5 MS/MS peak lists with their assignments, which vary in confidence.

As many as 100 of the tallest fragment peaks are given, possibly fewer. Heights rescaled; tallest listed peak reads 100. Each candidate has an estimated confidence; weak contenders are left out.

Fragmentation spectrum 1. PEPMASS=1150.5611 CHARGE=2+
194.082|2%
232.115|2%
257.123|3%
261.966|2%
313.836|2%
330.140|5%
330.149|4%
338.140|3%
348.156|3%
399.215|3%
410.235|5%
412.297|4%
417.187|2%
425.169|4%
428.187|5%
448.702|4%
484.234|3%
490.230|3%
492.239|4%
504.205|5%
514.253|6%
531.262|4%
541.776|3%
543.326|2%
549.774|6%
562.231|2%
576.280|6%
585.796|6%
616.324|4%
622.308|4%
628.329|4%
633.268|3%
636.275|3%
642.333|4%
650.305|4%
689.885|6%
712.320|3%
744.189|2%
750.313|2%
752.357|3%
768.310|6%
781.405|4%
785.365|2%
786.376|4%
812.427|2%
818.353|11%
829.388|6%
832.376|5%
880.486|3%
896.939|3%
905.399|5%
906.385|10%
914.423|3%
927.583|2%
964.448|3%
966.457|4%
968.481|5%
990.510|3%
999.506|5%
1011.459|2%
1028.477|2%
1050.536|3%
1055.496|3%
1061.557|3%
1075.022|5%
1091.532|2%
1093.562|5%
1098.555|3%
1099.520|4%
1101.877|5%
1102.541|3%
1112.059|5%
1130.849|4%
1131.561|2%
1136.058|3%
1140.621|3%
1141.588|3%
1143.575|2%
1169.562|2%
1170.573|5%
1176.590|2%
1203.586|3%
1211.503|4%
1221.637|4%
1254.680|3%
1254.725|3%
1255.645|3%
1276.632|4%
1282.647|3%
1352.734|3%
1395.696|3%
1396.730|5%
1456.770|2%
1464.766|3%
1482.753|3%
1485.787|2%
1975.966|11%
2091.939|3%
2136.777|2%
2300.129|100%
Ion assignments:
- 818.353: y7
- 905.399: y8
- 1131.561: y10
- 650.305: b6
- 914.423: b8
- 549.774: b10(2+)
- 1169.562: b11
- 1282.647: b12
- 1482.753: b14
- 1255.645: y12-H2O
- 633.268: b6-NH3
- 576.280: b11-H2O(2+)
- 1464.766: b14-H2O
- 781.405: b15-H2O(2+)
- 1975.966: b18-NH3
- 622.308: a6
- 2300.129: p
ID: DSGPRHYTIAALLSPYSYSTT, 0.90
Backbone bonds with an ion: 7 of 20
Termini: one end was not made by the enzyme

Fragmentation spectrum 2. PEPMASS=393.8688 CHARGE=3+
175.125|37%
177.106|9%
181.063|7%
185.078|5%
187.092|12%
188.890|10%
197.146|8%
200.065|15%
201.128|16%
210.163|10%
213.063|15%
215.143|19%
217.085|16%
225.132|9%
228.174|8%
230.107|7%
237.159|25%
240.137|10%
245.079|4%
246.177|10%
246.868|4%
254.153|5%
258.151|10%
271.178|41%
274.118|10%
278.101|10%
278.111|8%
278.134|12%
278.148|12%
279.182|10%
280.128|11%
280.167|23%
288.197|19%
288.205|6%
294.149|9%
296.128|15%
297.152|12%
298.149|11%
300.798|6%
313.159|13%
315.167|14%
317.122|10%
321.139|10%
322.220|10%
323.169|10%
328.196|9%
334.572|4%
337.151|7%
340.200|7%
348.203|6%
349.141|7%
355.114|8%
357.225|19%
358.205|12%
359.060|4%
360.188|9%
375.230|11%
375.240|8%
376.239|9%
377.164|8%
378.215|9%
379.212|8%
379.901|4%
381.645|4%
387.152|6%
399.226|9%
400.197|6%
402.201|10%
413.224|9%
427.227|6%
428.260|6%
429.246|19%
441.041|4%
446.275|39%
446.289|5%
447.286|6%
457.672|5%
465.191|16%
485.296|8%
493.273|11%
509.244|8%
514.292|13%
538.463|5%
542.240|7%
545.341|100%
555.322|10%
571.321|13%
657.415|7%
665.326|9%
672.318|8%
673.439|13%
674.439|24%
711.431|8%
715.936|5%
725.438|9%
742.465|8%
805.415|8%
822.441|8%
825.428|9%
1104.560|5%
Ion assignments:
- 288.205: y2
- 375.240: y3
- 446.275: y4
- 545.341: y5
- 673.439: y6
- 822.441: y7
- 245.079: b2
- 271.178: y2-NH3
- 357.225: y3-H2O
- 358.205: y3-NH3
- 428.260: y4-H2O
- 429.246: y4-NH3
- 805.415: y7-NH3
- 217.085: a2
ID: DELC[+45.9877]KVASLR, 0.90

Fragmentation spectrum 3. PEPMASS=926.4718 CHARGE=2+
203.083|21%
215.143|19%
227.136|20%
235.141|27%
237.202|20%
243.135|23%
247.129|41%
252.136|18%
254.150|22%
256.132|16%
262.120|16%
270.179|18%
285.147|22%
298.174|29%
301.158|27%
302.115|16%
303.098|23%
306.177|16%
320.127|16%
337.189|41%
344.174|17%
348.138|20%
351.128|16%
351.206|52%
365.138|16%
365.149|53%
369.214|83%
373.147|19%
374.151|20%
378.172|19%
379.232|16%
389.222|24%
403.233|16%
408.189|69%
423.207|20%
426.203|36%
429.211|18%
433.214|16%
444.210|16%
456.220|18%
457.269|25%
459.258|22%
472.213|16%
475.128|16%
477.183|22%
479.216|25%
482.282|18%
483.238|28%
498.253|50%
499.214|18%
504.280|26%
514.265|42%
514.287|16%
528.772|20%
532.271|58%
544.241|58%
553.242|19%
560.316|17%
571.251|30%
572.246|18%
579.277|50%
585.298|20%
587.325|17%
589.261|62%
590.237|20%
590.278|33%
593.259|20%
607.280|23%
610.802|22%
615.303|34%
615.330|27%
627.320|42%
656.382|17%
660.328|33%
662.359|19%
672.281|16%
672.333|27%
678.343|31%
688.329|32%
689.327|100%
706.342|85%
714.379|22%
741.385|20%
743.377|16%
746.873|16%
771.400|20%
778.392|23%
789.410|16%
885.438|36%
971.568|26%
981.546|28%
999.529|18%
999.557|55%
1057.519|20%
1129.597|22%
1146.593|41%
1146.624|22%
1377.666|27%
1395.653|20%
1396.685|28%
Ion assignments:
- 247.129: y2
- 457.269: y4
- 514.287: y5
- 615.330: y6
- 778.392: y7
- 1146.593: y11
- 243.135: b2
- 444.210: b4
- 607.280: b5
- 706.342: b6
- 1395.653: b13
- 426.203: b4-H2O
- 589.261: b5-H2O
- 590.237: b5-NH3
- 688.329: b6-H2O
- 689.327: b6-NH3
- 885.438: b8-NH3
- 1057.519: b10-NH3
- 1377.666: b13-H2O
- 215.143: a2
- 579.277: a5
- 678.343: a6
- 298.174: internal-PVT
- 365.149: internal-NSY
- 369.214: internal-PVTA
- 459.258: internal-YVPV
ID: ELNSYVPVTAYTGPLVE, 0.99
Backbone bonds with an ion: 9 of 16
Termini: one end was not made by the enzyme

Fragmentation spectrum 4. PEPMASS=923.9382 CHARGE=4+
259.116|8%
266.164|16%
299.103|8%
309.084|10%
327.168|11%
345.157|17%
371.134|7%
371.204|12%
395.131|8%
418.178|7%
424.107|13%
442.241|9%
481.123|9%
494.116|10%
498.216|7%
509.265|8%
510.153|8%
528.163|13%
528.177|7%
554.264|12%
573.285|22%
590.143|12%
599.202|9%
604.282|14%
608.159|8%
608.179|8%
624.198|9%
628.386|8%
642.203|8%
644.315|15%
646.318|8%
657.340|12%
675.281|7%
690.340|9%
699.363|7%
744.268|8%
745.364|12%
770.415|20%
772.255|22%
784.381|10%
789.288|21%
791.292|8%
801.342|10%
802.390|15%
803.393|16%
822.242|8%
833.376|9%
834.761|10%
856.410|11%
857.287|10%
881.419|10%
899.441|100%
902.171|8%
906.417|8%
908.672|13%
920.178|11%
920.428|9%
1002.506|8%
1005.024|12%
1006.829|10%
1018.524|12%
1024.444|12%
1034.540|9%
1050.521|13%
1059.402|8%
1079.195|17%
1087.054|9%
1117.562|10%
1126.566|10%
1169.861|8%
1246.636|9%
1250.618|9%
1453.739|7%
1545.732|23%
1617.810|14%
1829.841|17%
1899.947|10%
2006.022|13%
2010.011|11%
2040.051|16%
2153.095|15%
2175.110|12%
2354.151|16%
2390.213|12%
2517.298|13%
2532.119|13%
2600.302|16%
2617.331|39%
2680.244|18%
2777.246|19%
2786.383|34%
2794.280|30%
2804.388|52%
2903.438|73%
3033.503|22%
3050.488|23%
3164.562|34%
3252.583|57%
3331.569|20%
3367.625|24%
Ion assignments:
- 371.204: y3
- 442.241: y4
- 573.285: y5
- 644.315: y6
- 745.364: y7
- 802.390: y8
- 899.441: y9
- 1126.566: y11
- 2010.011: y19
- 1087.054: y20(2+)
- 2617.331: y25
- 3252.583: y30
- 528.163: b5
- 642.203: b6
- 789.288: b7
- 2680.244: b24
- 2794.280: b25
- 784.381: y8-H2O
- 881.419: y9-H2O
- 2600.302: y25-NH3
- 2786.383: y26-NH3
- 3033.503: y28-H2O
- 1617.810: y30-H2O(2+)
- 309.084: b3-H2O
- 424.107: b4-NH3
- 510.153: b5-H2O
- 624.198: b6-H2O
- 772.255: b7-NH3
- 2777.246: b25-NH3
- 299.103: a3
- 327.168: internal-PGTA
- 345.157: internal-WTG
ID: DN[-17.0265]NNSNFTWTGASKYNLNGRESIINPGTAMASHK, 0.15; DNN[-17.0265]NSNFTWTGASKYNLNGRESIINPGTAMASHK, 0.15; DNNN[-17.0265]SNFTWTGASKYNLNGRESIINPGTAMASHK, 0.05

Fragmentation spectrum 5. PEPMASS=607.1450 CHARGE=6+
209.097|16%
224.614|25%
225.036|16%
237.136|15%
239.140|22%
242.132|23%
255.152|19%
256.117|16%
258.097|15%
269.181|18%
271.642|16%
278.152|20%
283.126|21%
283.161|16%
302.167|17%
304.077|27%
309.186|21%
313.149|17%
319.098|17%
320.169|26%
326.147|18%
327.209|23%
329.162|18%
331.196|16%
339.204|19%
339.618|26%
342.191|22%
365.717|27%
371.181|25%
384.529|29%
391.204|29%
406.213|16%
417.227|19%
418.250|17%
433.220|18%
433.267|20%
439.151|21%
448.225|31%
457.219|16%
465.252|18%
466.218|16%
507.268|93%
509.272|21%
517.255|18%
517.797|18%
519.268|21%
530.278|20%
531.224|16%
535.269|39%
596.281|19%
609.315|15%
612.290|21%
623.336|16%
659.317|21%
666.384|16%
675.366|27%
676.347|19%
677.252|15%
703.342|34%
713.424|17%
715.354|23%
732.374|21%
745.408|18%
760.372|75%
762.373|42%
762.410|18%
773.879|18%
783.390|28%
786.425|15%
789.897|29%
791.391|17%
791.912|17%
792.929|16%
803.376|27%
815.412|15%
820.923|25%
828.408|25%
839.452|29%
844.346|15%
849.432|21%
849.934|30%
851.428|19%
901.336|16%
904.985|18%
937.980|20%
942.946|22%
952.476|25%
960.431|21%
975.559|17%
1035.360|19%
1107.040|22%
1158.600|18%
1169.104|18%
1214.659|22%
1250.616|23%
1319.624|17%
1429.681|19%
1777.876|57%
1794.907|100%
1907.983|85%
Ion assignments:
- 820.923: y13(2+)
- 849.432: y14(2+)
- 1794.907: y15
- 1907.983: y16
- 391.204: b3
- 448.225: b4
- 535.269: b5
- 703.342: b7
- 760.372: b8
- 331.196: y3-H2O
- 1777.876: y15-NH3
- 517.255: b5-H2O
- 960.431: b10-H2O
- 507.268: a5
- 732.374: a8
- 304.077: internal-GPC[+45.9877]
- 313.149: internal-GSPA
- 849.934: y14(2+)+i
ID: FSRGSPAGMSVQPKNWLPGPC[+45.9877]YRQQRVSKTKT, 0.90

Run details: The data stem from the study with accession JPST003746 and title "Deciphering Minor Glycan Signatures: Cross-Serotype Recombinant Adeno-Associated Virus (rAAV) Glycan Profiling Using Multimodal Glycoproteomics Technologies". rAAV preparations enriched with Urtica dioica lectin at protein level, optionally Asp-N digested and glycopeptides re-enriched with UDA; LC-MS/MS on timsTOF fleX for glycopeptide identification. enzyme=Asp-N. Data acquired on timsTOF fleX MALDI-2.